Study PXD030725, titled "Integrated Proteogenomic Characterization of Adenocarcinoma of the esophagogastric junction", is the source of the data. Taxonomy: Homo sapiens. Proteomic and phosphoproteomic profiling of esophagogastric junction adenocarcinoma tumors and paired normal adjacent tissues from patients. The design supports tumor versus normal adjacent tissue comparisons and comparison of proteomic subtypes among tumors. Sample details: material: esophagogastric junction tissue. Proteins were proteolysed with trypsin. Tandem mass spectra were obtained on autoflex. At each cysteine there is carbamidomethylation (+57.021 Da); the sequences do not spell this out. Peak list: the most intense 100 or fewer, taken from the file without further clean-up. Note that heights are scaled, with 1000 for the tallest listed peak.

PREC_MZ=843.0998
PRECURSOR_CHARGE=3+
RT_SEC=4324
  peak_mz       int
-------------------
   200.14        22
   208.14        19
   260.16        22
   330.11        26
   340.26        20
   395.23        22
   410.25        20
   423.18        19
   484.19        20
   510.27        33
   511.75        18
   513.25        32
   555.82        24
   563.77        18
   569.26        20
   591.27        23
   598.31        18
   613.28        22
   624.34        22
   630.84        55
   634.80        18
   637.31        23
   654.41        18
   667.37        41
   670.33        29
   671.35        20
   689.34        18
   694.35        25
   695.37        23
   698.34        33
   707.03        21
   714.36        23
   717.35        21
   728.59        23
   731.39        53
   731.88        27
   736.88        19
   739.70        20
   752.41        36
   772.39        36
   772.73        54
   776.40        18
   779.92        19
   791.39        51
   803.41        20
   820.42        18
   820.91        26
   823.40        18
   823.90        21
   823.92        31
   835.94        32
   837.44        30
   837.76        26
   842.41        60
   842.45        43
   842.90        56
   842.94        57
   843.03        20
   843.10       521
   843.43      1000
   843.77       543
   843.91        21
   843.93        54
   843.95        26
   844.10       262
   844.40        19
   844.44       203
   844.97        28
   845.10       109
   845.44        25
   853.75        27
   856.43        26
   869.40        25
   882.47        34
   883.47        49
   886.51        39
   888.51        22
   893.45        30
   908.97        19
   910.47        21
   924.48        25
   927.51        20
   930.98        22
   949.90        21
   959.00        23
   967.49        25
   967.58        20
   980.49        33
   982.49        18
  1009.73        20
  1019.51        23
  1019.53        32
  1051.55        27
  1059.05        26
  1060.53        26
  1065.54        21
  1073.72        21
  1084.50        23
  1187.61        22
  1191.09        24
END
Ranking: {"GVGPVKENDEIEAGIHGLVSMTFK": "90%"}
Modifications: none
Chemical formula: C111H179N29O36S
Matched intensity: 48%
Protein's organism: Homo sapiens
Measured neutral mass: 2526.278 Da
Order not fixed by the main ion series: G1-E7, N8-E10, A13-G14, G17-M21, T22-F23
Assignments: y3 = 395.23; y9^2 = 510.27; b10^2 = 513.25; y12^2 = 630.84; b7 = 667.37; b14-H2O^2 = 689.34; y6-H2O = 694.35; y13^2 = 695.37; b14^2 = 698.34; b16^2 = 823.40; b16^2 M+1 = 823.90; precursor-NH3^3 = 837.44; precursor^3 = 843.10; precursor^3 M+1 = 843.43; precursor^3 M+2 = 843.77; y8 = 882.47; y9 = 1019.53; b23^2 = 1191.09